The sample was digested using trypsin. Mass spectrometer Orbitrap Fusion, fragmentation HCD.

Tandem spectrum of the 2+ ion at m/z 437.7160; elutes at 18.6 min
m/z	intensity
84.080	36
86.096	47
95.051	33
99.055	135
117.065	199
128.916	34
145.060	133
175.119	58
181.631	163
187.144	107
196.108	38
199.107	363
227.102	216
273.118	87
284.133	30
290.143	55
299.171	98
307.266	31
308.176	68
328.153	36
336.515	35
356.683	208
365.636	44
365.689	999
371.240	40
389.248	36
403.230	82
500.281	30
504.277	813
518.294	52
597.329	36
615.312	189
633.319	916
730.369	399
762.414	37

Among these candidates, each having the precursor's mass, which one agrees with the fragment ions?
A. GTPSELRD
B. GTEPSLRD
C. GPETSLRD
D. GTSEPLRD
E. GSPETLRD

E
Ion matches (b and y): 2 for A, 2 for B, 2 for C, 3 for D and 7 for E.

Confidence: confident
Peak identities: 365.689 y6 2+; 633.319 y5; 504.277 y4; 730.369 y6; 199.107 internal-PE-CO; 227.102 internal-PE; 356.683 y6-H2O 2+; 117.065 a2; 615.312 y5-H2O; 145.060 b2; 273.118 y2-NH3; 403.230 y3; 290.143 y2; 86.096 imm. L/I; 371.240 internal-TLR; 597.329 internal-PETLR; 500.281 internal-ETLR